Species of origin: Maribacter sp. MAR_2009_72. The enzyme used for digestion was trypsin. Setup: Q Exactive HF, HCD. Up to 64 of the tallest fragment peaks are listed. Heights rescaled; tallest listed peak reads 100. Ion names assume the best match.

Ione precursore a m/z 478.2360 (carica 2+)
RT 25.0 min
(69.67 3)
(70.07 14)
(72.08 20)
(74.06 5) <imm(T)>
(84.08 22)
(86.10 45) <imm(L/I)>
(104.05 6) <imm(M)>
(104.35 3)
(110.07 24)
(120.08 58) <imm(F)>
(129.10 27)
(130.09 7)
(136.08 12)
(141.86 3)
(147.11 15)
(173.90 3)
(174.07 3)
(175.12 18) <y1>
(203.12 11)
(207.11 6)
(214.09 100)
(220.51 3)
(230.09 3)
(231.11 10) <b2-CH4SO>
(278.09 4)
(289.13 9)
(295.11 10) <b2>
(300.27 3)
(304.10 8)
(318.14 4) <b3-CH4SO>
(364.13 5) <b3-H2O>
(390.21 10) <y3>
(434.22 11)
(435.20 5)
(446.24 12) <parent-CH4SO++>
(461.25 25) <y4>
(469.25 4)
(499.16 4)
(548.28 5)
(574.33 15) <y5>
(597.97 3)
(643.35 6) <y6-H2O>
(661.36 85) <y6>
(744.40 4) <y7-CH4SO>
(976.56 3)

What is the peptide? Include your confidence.
FM(ox)SLANTR 0.99

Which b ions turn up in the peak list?
b2.

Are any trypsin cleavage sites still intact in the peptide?
None were missed.